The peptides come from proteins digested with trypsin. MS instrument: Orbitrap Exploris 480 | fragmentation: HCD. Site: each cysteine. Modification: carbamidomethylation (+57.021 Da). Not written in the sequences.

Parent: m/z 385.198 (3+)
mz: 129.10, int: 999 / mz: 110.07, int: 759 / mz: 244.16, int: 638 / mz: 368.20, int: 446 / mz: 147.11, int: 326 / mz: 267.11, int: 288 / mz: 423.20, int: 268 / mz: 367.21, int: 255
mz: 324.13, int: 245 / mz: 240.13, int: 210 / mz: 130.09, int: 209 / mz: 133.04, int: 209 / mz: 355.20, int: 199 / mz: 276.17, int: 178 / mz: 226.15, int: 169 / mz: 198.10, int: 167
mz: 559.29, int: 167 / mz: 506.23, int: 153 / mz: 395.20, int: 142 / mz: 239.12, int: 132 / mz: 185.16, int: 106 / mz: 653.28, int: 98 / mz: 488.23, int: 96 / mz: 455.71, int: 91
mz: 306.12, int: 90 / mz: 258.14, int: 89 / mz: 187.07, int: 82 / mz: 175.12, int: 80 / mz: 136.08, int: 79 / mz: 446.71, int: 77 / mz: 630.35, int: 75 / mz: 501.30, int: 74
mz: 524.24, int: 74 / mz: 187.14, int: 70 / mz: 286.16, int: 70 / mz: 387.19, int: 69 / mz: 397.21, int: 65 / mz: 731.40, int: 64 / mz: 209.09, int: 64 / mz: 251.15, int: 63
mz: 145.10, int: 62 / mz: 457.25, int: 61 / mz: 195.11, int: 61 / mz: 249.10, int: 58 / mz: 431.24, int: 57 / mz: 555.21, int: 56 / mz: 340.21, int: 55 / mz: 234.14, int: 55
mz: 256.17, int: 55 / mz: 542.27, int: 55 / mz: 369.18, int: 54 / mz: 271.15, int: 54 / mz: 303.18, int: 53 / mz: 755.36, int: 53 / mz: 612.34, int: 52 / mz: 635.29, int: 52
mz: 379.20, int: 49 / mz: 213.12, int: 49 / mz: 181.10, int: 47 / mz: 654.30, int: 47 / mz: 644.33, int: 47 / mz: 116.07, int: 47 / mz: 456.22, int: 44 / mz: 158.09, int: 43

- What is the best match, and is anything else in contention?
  {"HEGVTEKEPK": "99%"}

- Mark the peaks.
  110.07 (Imm-H), 129.10 (y1-H2O), 130.09 (y1-NH3), 147.11 (y1), 187.07 (int(EG)), 226.15 (y2-H2O), 239.12 (a2), 240.13 (int(EK-H2O)), 244.16 (y2), 249.10 (b2-H2O), 251.15 (y4 2+), 258.14 (int(EK)), 267.11 (b2), 306.12 (b3-H2O), 324.13 (b3), 355.20 (y3-H2O), 379.20 (precursor-H2O 3+), 387.19 (int(EKE)), 395.20 (a4), 423.20 (b4), 446.71 (b8-H2O 2+), 455.71 (b8 2+), 488.23 (int(TEKE)), 501.30 (y4), 506.23 (b5-H2O), 524.24 (b5), 630.35 (y5), 653.28 (b6), 731.40 (y6)

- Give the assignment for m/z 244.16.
  The ion y2 gives the peak at m/z 244.16; it corresponds to the last 2 residues (PK), charge 1+.

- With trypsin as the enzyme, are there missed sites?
  1 left uncut: after K7.